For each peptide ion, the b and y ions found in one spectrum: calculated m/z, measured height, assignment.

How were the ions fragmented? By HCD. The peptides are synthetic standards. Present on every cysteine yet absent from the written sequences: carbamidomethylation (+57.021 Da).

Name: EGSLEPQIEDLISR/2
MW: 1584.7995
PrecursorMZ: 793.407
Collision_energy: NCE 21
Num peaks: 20
262.151 5 y2
274.103 4 b3
375.235 2 y3
387.187 5 b4
488.319 2 y4
516.230 33 b5
535.796 21 y9++
600.317 4 y10++
603.346 3 y5
656.859 2 y11++
700.375 3 y12++
732.389 8 y6
741.341 1 b7
845.473 3 y7
854.425 3 b8
973.531 1 y8
1070.584 100 y9
1199.627 10 y10
1312.711 1 y11
1324.663 2 b12

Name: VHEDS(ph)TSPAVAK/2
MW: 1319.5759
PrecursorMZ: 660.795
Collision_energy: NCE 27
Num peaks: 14
147.113 16 y1
218.150 42 y2
237.135 100 b2
317.218 10 y3
366.177 28 b3
481.204 9 b4
485.308 43 y5
611.261 96 y11++
840.386 9 y8
955.413 26 y9
1004.372 8 b9
1084.456 47 y10
1103.441 28 b10
1174.478 9 b11

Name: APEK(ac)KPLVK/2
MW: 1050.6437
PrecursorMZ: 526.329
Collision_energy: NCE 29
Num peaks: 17
147.113 13 y1
169.097 8 b2
246.181 5 y2
298.140 3 b3
377.763 2 y6++
442.284 4 y7++
453.276 3 b8++
456.318 11 y4
468.245 6 b4
490.811 100 y8++
584.413 7 y5
596.340 5 b5
754.519 10 y6
806.477 4 b7
883.561 15 y7
905.545 10 b8
980.614 2 y8

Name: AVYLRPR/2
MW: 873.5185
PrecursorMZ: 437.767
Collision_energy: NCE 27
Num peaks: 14
171.113 63 b2
175.119 29 y1
271.182 13 y4++
272.172 47 y2
334.176 28 b3
352.714 100 y5++
402.248 48 y6++
428.273 18 y3
447.260 3 b4
541.357 26 y4
603.361 22 b5
700.414 13 b6
704.420 59 y5
803.489 2 y6

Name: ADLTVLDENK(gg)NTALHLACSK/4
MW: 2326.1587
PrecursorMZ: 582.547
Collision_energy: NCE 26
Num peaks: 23
147.113 8 y1
187.071 36 b2
300.155 14 b3
401.203 8 b4
465.213 7 y4
533.935 6 y13+++
557.787 13 y10++
572.277 26 y14+++
578.297 23 y5
609.972 65 y15+++
642.995 73 y16+++
676.677 100 y17+++
678.856 11 y11++
714.372 62 y18+++
715.356 30 y6
735.878 14 y12++
752.714 14 y19+++
800.399 16 y13++
828.440 8 y7
857.912 67 y14++
914.455 75 y15++
963.989 16 y16++
1014.513 7 y17++

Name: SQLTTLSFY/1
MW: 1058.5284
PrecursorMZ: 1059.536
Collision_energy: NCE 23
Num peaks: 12
216.098 9 b2
329.150 3 y2
329.182 16 b3
416.182 7 y3
430.230 21 b4
529.266 8 y4
531.277 26 b5
630.313 25 y5
644.361 100 b6
731.393 72 b7
844.445 14 y7
878.462 34 b8

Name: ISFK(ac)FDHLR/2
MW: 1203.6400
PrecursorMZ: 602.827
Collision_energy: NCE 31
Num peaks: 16
175.119 17 y1
201.123 18 b2
288.203 13 y2
425.262 43 y3
429.235 36 y6++
502.769 76 y7++
518.297 5 b4
540.289 30 y4
546.285 89 y8++
687.357 100 y5
780.393 2 b6
857.463 57 y6
917.452 5 b7
1004.531 46 y7
1030.536 2 b8
1091.563 44 y8

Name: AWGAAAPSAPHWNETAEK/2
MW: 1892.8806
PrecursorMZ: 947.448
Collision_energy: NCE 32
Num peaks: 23
147.113 5 y1
258.124 9 b2
315.145 32 b3
347.193 4 y3
386.182 13 b4
448.240 6 y4
457.219 13 b5
528.257 14 b6
556.262 9 y9++
683.823 26 y12++
691.326 12 y6
719.341 11 y13++
790.379 8 y15++
818.889 10 y16++
877.405 15 y7
1014.464 7 y8
1111.517 47 y9
1182.554 10 y10
1269.586 6 y11
1366.639 100 y12
1437.676 17 y13
1508.713 11 y14
1636.771 7 y16

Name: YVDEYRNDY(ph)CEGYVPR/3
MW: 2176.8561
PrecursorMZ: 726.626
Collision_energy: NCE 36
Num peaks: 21
175.119 29 y1
186.124 20 y3++
263.139 22 b2
272.172 94 y2
371.240 29 y3
378.166 7 b3
534.303 16 y4
591.325 99 y5
720.367 24 y6
754.803 12 y11++
836.335 46 y12++
880.398 22 y7
900.856 28 y13++
958.369 100 y14++
1007.904 22 y15++
1055.443 11 b8
1123.428 16 y8
1238.455 4 y9
1298.473 4 b9
1352.498 9 y10
1644.567 5 b12

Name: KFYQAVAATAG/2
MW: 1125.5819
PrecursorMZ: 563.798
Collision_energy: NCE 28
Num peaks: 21
147.076 80 y2
248.124 37 y3
276.171 6 b2
319.161 7 y4
319.668 5 b5++
369.203 27 b6++
390.198 9 y5
404.721 50 b7++
439.234 6 b3
440.240 19 b8++
489.267 3 y6
490.764 30 b9++
526.282 4 b10++
560.304 2 y7
567.293 9 b4
638.330 33 b5
688.362 1 y8
737.398 100 b6
808.435 72 b7
879.472 86 b8
980.520 63 b9

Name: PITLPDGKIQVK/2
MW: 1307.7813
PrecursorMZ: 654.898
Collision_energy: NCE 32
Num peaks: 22
147.113 13 y1
211.144 37 b2
246.181 4 y2
312.192 63 b3
374.240 7 y3
425.276 12 b4
442.764 17 y8++
487.324 10 y4
499.306 3 y9++
549.830 3 y10++
581.845 5 b11++
606.372 3 y11++
615.419 1 y5
637.356 4 b6
672.440 17 y6
787.467 4 y7
884.520 100 y8
997.604 15 y9
1063.615 3 b10
1098.652 33 y10
1162.683 4 b11
1211.736 3 y11

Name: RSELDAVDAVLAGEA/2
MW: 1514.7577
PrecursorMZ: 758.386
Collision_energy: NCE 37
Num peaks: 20
219.098 8 y2
244.140 2 b2
276.119 12 y3
347.156 7 y4
373.183 6 b3
386.203 31 b7++
443.717 38 b8++
460.240 5 y5
479.235 27 b9++
486.267 6 b4
528.770 7 b10++
601.294 41 b5
672.331 38 b6
771.400 13 b7
886.427 89 b8
957.464 100 b9
1056.532 75 b10
1169.616 14 b11
1240.653 6 b12
1297.675 6 b13

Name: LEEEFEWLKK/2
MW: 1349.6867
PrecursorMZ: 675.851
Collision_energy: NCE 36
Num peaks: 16
147.113 26 y1
243.134 100 b2
275.208 52 y2
372.177 18 b3
388.292 33 y3
425.745 6 y6++
501.219 7 b4
554.787 3 y8++
574.371 49 y4
648.288 5 b5
703.414 25 y5
850.482 42 y6
963.409 6 b7
979.525 33 y7
1108.567 64 y8
1237.610 28 y9

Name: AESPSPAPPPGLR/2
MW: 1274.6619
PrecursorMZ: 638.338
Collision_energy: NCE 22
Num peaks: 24
175.119 2 y1
201.087 7 b2
288.119 10 b3
318.695 4 y6++
385.172 2 b4
402.740 26 y8++
442.277 3 y4
446.256 5 y9++
472.204 15 b5
494.782 100 y10++
538.298 74 y11++
539.330 6 y5
569.257 1 b6
602.820 1 y12++
636.383 58 y6
640.294 28 b7
707.420 3 y7
737.346 2 b8
804.473 38 y8
834.399 2 b9
891.505 6 y9
988.557 10 y10
1075.589 3 y11
1101.557 1 b12